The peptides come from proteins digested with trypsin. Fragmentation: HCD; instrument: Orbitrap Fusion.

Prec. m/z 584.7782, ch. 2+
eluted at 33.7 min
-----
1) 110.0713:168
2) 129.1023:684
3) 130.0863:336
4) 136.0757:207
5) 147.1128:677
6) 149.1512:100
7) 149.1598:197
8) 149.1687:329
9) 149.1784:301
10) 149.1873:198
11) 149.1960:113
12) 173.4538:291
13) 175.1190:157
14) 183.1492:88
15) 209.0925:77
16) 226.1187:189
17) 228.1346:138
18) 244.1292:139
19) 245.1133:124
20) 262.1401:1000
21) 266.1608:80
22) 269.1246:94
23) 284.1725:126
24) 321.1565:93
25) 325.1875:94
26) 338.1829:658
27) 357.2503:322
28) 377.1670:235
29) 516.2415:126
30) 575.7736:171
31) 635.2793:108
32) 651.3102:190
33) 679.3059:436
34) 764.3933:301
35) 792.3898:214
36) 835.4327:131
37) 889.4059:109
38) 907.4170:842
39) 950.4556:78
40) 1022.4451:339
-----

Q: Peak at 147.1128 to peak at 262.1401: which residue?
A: Gap 115.0273: aspartate (D), residue mass 115.0269.

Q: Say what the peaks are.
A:
147.1128 y1
262.1401 y2
377.1670 y3
516.2415 b4
679.3059 b5
792.3898 b6
907.4170 b7
1022.4451 b8
129.1023 y1-H2O
130.0863 y1-NH3
244.1292 y2-H2O
245.1133 y2-NH3
269.1246 b2-NH3
889.4059 b7-H2O
651.3102 a5
764.3933 a6
575.7736 p-H2O^2+
136.0757 imm Y

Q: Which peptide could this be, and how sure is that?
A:
1) ERETYIDDK (prob. 0.99)

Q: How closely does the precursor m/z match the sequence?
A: The error is +0.9 ppm relative to the theoretical m/z of 584.7777.

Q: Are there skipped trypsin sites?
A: Yes, 1; the enzyme did not cut after R2.

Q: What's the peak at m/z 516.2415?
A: The m/z 516.2415 peak is b4, meaning the first 4 residues (ERET), charge 1+.

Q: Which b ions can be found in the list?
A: b4, b5, b6, b7 and b8.